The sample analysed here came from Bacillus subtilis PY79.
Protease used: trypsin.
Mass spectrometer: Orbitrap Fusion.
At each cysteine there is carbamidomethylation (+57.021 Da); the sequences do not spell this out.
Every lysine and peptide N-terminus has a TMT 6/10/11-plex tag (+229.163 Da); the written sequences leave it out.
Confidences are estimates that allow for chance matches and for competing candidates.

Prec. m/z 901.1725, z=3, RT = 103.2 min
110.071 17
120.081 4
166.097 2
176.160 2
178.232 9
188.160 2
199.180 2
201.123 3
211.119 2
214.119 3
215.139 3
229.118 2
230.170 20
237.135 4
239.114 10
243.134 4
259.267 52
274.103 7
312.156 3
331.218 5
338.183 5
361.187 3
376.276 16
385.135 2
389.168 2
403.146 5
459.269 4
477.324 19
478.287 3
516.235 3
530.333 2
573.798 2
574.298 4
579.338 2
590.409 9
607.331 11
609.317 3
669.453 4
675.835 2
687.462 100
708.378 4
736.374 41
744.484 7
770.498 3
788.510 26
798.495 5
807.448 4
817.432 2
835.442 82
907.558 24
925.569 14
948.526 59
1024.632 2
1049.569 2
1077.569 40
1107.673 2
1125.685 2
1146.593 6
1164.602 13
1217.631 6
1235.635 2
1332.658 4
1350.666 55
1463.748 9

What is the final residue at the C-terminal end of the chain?
Lysine (K)

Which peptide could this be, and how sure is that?
TFEEVLESADIITVHTPLTK
Conf.: 99%

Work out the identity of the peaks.
y4 687.462, b5 835.442, b6 948.526, b10 1350.666, b4 736.374, b7 1077.569, y5 788.510, y6-H2O 907.558, cleaved tag 230.170, y2 477.324, immonium H 110.071, y1 376.276, y6 925.569, b8 1164.602, b3 607.331, internal HT 239.114, y3 590.409, b11 1463.748, internal SAD 274.103, b8-H2O 1146.593, b9-H2O 1217.631, internal TVH 338.183, internal ESAD 403.146, b1 331.218, internal LE 243.134, b10-H2O 1332.658, a4 708.378, a5 807.448, immonium F 120.081, y4-H2O 669.453, internal VH 237.135, internal IT 215.139, internal TV 201.123, b2 478.287, y5-H2O 770.498, y8 1125.685, y8-H2O 1107.673, b9 1235.635, b5-H2O 817.432, internal HT-CO 211.119, y7 1024.632, a3 579.338, a7 1049.569, internal EV 229.118

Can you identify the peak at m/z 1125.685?
The ion at m/z 1125.685 is y8, corresponding to the last 8 residues (TVHTPLTK), charge 1+.